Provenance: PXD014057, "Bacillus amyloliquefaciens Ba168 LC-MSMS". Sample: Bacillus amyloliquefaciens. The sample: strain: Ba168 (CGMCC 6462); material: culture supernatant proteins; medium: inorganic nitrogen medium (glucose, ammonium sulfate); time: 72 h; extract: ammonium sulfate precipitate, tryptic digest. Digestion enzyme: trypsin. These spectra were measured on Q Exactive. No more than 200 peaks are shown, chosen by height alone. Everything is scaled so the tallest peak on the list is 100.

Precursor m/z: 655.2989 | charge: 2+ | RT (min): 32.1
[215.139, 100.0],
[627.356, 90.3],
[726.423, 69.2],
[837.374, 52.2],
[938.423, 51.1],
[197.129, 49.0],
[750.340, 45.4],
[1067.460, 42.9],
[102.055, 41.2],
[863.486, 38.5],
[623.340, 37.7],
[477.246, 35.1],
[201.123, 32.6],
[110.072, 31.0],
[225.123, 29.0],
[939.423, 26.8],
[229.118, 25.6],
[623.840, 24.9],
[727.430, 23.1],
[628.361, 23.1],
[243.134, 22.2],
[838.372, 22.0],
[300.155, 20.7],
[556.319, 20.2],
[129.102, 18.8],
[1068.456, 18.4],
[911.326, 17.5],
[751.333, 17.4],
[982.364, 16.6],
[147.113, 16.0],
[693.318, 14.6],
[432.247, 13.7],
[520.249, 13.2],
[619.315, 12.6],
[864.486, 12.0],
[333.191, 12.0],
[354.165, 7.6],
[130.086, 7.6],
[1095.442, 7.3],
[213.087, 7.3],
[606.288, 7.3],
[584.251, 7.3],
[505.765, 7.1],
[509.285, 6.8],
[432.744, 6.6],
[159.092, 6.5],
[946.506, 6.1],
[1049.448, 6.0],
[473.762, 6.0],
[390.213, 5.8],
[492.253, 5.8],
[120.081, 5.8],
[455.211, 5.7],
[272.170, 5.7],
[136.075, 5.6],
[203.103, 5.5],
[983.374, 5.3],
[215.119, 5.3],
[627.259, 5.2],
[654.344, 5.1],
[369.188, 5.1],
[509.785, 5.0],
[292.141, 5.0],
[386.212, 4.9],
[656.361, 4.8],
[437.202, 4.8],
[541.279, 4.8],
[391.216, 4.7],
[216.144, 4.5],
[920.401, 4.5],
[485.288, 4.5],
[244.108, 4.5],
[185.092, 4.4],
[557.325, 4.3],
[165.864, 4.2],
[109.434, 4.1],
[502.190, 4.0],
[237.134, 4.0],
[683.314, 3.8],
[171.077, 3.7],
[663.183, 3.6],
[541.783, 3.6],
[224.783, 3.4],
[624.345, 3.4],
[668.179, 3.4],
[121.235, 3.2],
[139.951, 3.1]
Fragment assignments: 102.055 -> a1+; 129.102 -> y1-H2O+; 130.086 -> y1-NH3+; 147.113 -> y1+; 159.092 -> imm W; 215.139 -> a2+; 216.144 -> a2+ 13C; 225.123 -> b2-H2O+; 243.134 -> b2+; 244.108 -> int GW; 333.191 -> y2+; 354.165 -> b3-H2O+; 390.213 -> y3+; 455.211 -> b4-H2O+; 477.246 -> y4+; 606.288 -> y5+; 693.318 -> y6+; 750.340 -> y7+; 837.374 -> y8+; 838.372 -> y8+ 13C; 938.423 -> y9+; 939.423 -> y9+ 13C; 1049.448 -> y10-H2O+; 1067.460 -> y10+; 1068.456 -> y10+ 13C
Candidates:
1. ELETSGSESGWK (prob. 0.99)
Modifications: none
Formula: C55H84N14O23
Monoisotopic mass: 1308.5834 Da
Share of listed intensity explained: 43%
Bonds covered: 10 of 11
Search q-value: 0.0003
Residues the ladder does not order: E1-L2
Probably co-isolated: DIAM[+15.9949]HVAAVNPR, 2+, precursor 655.34. Ions: 229.118 -> b2+; 272.170 -> y2+; 300.155 -> b3+; 386.212 -> y3+; 556.319 -> y5+; 584.251 -> b5+; 627.356 -> y6+; 683.314 -> b6+; 726.423 -> y7+; 863.486 -> y8+